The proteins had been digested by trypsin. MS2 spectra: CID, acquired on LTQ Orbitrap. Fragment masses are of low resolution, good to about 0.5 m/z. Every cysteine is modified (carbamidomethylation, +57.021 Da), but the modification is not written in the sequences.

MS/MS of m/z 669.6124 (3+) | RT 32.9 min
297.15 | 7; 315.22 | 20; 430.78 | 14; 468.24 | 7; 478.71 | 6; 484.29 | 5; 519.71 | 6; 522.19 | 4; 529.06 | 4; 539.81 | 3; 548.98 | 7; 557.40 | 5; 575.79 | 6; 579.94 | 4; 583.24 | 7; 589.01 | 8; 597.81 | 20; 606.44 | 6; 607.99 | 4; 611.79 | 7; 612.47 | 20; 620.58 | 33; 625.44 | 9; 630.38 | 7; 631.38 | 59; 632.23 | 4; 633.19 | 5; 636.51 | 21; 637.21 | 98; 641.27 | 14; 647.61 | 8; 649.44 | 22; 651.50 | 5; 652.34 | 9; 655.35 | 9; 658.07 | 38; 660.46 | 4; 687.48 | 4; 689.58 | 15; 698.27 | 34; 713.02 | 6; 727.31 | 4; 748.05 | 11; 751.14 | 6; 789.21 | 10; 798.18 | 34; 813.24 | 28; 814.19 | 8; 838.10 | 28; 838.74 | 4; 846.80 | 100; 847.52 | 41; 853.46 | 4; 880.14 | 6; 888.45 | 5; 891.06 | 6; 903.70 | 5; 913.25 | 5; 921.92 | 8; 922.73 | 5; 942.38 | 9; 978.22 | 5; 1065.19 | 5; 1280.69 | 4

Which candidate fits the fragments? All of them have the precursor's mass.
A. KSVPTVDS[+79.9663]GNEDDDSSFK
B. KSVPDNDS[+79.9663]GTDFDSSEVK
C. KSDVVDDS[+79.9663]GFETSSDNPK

Option: A; peptide: KSVPTVDS[+79.9663]GNEDDDSSFK. Matches among the b and y ions: 18 for A, 5 for B and 6 for C.

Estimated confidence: confident
Fragment annotation:
468.24 → y4
583.24 → y5
698.27 → y6
813.24 → y7
942.38 → y8
557.40 → y10 2+
748.05 → y13 2+
798.18 → y14 2+
846.80 → y15 2+
315.22 → b3
612.47 → b6
727.31 → b7
597.81 → b11 2+
655.35 → b12 2+
713.02 → b13 2+
649.44 → y12-H3PO4 2+
789.21 → y14-H2O 2+
891.06 → y17-H3PO4 2+
297.15 → b3-H2O
853.46 → b9-H3PO4
484.29 → b10-H3PO4 2+
548.98 → b11-H3PO4 2+
606.44 → b12-H3PO4 2+
921.92 → b17-H2O 2+
689.58 → y12-H2O 2+ or y12-NH3 2+
637.21 → parent-H3PO4 3+
814.19 → y7 iso1